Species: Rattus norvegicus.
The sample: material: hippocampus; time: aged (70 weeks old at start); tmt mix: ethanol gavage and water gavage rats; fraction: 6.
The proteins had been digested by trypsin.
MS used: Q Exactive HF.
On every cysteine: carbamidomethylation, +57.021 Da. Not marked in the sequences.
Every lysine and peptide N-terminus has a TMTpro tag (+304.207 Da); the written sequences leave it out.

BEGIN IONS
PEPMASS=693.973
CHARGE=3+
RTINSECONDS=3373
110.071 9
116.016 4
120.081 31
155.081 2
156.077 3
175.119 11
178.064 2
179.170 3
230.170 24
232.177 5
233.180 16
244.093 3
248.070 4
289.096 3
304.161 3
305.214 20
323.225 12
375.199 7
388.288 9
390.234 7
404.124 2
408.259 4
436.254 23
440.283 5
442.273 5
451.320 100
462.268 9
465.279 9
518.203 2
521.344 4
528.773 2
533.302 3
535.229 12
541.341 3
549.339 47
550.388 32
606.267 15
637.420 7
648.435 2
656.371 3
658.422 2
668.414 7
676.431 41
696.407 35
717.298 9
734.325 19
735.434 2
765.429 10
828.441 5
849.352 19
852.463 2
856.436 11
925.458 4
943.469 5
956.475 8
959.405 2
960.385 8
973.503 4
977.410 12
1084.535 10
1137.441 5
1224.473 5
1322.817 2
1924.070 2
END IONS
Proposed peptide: MLFCSCQDQACAER, 0.99
Calculated monoisotopic mass: 2078.8967 Da | Matched intensity: 48% | Backbone bonds with an ion: 13 of 13 | Protein: GDNF family receptor alpha-2 (Gfra2, O35977) | Protein's organism: Rattus norvegicus | Order taken from the database: none
Peak labels: immonium F = 120.08 | y(1)+ = 175.12 | internal QD = 244.09 | internal CS = 248.07 | internal CQ = 289.10 | y(2)+ = 304.16 | whole tag = 305.21 | y(3)+ = 375.20 | internal CQD = 404.12 | a(1)+ = 408.26 | b(1)+ = 436.25 | y(4)-NH3+ = 518.20 | a(2)+ = 521.34 | y(4)+ = 535.23 | b(2)+ = 549.34 | y(5)+ = 606.27 | a(3)+ = 668.41 | b(3)+ = 696.41 | y(6)-NH3+ = 717.30 | y(6)+ = 734.33 | a(4)+ = 828.44 | y(7)+ = 849.35 | b(4)+ = 856.44 | b(5)-H2O+ = 925.46 | b(5)+ = 943.47 | y(8)-H2O+ = 959.41 | y(8)-NH3+ = 960.39 | y(8)+ = 977.41 | y(9)+ = 1137.44 | y(10)+ = 1224.47